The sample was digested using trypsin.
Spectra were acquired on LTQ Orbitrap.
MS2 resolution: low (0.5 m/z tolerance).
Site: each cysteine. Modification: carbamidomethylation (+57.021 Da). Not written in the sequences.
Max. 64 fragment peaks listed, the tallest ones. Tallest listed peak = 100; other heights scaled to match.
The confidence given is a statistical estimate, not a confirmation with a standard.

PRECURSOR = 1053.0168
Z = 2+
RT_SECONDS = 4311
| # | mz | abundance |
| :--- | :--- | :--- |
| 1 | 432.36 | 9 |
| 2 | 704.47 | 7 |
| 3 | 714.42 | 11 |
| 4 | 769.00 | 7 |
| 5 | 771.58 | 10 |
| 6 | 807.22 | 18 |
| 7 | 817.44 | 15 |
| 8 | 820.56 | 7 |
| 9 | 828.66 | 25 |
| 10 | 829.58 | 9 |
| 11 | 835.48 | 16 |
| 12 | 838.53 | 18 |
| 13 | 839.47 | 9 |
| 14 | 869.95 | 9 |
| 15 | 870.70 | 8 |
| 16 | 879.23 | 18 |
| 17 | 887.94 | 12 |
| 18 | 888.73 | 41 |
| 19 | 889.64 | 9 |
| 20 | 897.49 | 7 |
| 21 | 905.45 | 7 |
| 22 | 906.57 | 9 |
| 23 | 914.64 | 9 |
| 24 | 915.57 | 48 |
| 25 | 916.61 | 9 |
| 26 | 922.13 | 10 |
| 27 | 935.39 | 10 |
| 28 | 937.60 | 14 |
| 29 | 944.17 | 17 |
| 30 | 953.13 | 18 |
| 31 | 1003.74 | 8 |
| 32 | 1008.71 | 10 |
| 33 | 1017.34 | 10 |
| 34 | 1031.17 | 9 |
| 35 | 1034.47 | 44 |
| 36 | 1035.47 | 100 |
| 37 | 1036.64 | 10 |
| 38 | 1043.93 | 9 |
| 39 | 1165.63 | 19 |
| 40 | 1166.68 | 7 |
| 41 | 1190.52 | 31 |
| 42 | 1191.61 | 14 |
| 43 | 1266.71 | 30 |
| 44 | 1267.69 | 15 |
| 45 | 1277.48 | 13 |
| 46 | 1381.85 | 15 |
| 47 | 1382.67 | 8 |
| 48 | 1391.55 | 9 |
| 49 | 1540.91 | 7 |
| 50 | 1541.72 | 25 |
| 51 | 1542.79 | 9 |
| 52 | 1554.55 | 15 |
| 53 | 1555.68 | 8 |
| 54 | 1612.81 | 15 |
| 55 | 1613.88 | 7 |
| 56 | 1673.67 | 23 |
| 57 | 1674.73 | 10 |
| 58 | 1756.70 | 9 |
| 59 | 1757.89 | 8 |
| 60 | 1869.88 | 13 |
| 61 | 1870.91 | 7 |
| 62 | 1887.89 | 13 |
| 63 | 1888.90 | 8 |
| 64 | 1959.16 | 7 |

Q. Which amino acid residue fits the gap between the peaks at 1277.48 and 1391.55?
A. A residue mass of 114.04, that of asparagine (N), matches the observed gap of 114.07.

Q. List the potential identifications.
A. VTEYACDTIHSNYLTIAK(+6)
Chance of being right: 0.99

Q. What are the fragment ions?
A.
714.42,y(6)
769.00,b(13)-H2O^2
771.58,y(13)^2
807.22,y(14)^2
828.66,y(7)
829.58,y(7)+i
888.73,y(15)^2
897.49,y(8)-H2O
915.57,y(8)
916.61,y(8)+i
944.17,y(16)-H2O^2
953.13,y(16)^2
1003.74,y(17)^2
1035.47,b(9)-H2O
1036.64,b(9)-H2O+i
1043.93,precursor-H2O^2
1165.63,y(10)
1166.68,y(10)+i
1190.52,b(10)
1191.61,b(10)+i
1266.71,y(11)
1267.69,y(11)+i
1277.48,b(11)
1381.85,y(12)
1382.67,y(12)+i
1391.55,b(12)
1541.72,y(13)
1542.79,y(13)+i
1554.55,b(13)
1555.68,b(13)+i
1612.81,y(14)
1613.88,y(14)+i
1887.89,y(16)-NH3
1888.90,y(16)-NH3+i

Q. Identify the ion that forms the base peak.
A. The peak at m/z 1035.47 is b(9)-H2O: the first 9 residues (VTEYACDTI), charge 1+ after loss of water.

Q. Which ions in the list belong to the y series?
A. y6, y7, y8, y10, y11, y12, y13, y14, y15, y16 and y17.